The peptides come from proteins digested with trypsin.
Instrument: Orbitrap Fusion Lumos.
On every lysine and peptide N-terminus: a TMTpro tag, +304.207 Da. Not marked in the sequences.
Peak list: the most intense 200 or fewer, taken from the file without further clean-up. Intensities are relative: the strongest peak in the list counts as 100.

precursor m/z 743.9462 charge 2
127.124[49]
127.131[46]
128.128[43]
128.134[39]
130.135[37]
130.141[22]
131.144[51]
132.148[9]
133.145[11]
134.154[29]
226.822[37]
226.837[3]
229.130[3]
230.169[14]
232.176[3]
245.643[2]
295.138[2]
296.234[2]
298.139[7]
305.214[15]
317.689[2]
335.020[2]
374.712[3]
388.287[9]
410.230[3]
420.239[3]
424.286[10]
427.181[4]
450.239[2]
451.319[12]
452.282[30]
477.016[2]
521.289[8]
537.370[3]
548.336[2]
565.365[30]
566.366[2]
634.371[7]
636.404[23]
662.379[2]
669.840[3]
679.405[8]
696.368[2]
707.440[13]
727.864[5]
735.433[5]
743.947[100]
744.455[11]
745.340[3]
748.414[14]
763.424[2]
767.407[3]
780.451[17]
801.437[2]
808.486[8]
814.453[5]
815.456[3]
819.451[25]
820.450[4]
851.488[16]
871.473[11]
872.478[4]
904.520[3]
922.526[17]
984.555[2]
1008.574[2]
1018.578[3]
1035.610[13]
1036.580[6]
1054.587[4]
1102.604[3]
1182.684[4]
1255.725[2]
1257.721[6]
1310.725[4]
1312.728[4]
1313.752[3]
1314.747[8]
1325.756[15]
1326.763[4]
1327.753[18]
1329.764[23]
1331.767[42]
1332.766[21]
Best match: FLAATNNK - 0.99
Modified residues: only the fixed ones
Molecular formula: C55[13C]14H113N13[15N]4O18
Monoisotopic mass: 1485.8801 Da
Share of listed intensity explained: 65%
Observed mass: 1485.878 Da
Residues the ladder does not order: none
Fragment annotation:
743.95	precursor^2+
131.14	reporter
127.12	reporter
127.13	reporter
128.13	reporter
128.13	reporter
130.14	reporter
565.37	b2
452.28	b1
134.15	reporter
636.40	b3
130.14	reporter
780.45	y4
922.53	b6
851.49	y5
305.21	whole tag
1035.61	y7
707.44	b4
451.32	y1
744.46	precursor^2+ iso1
133.15	reporter
424.29	a1
132.15	reporter
808.49	b5
679.41	y3
1036.58	b7
735.43	precursor-17^2+
904.52	b6-18
537.37	a2
763.42	y4-17
548.34	y2-17
662.38	y3-17
566.37	b2 iso1
1008.57	a7